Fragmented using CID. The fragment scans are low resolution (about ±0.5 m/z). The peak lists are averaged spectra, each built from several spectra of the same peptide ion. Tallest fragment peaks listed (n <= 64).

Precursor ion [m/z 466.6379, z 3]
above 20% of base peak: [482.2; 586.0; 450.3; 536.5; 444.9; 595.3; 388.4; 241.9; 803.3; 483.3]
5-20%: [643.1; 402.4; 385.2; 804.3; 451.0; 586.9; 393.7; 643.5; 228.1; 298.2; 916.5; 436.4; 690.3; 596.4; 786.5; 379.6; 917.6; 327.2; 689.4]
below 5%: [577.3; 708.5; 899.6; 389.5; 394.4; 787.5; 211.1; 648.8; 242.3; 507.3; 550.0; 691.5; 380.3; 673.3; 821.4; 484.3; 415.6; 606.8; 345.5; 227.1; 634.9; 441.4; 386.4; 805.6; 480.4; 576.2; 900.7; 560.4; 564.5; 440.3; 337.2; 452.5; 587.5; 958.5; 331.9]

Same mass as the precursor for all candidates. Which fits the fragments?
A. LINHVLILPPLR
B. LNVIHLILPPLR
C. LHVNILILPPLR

Answer: B, LNVIHLILPPLR.

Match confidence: confident
Assignments: 385.2 y(3) +PLR | 482.2 y(4) +P | 241.9 y(4)++ | 595.3 y(5) +L | 298.2 y(5)++ | 708.5 y(6) +I | 821.4 y(7) +L | 958.5 y(8) +H | 536.5 y(9)++ +I | 586.0 y(10)++ +V | 643.1 y(11)++ +N | 228.1 b(2) +LN | 327.2 b(3) +V | 440.3 b(4) +I | 690.3 b(6) +HL | 803.3 b(7) +I | 402.4 b(7)++ | 916.5 b(8) +L | 507.3 b(9)++ +P | 211.1 b(2)-NH3 | 673.3 b(6)-NH3 | 393.7 b(7)-NH3++ or b(7)-H2O++ | 386.4 y(3) 13C | 483.3 y(4) 13C | 596.4 y(5) 13C | 804.3 b(7) 13C | 917.6 b(8) 13C